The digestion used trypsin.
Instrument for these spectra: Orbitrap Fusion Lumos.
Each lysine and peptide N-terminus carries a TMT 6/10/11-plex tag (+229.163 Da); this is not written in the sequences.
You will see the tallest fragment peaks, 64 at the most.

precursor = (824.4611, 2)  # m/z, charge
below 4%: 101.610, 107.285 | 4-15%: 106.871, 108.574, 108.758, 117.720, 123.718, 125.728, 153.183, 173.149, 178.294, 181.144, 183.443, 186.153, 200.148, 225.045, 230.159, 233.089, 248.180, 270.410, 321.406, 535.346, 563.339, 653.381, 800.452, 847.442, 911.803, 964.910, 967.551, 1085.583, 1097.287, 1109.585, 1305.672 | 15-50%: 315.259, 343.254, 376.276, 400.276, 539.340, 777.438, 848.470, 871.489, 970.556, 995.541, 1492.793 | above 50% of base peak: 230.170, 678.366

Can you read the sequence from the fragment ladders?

At charge 2+, a precursor m/z of 824.4611 gives a neutral mass of 1646.908 Da.

With water plus a proton (19.018) as the starting point, the y ladder from the C-terminus reads:
y1 376.276: +357.258 = K(+229.16)
y2 539.340: +163.064 = Y
y3 653.381: +114.041 = N
y4 800.452: +147.071 = F
y5 871.489: +71.037 = A
y6 970.556: +99.067 = V
y7 1085.583: +115.027 = D
y9 1305.672: +220.089 = tentatively G + Y, order unknown
The last y ion falls 342.24 short of MH+, which corresponds to L/I with the terminal +229.16

For the b series, read from the N-terminus and start from a proton (1.007):
b1 343.254: +342.247 = L/I with the terminal +229.16
b2 400.276: +57.022 = G
b3 563.339: +163.063 = Y
b4 678.366: +115.027 = D
b5 777.438: +99.072 = V
b6 848.470: +71.032 = A
b7 995.541: +147.071 = F
b8 1109.585: +114.044 = N
What is left from the last b ion to MH+ less water: 520.32 = tentatively K(+229.16) + Y, order unknown

The spectrum matches LGYDVAFNYK, whose calculated mass is 1646.907 Da. Note that the steps do not separate L from I.

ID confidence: secure, 99%
What each peak is: {"cleaved tag": 230.170, "a1": 315.259, "b1": 343.254, "y1": 376.276, "b2": 400.276, "a3": 535.346, "y2": 539.340, "b3": 563.339, "y3": 653.381, "b4": 678.366, "b5": 777.438, "y4": 800.452, "b6": 848.470, "y5": 871.489, "a7": 967.551, "y6": 970.556, "b7": 995.541, "y7": 1085.583, "b8": 1109.585, "y9": 1305.672}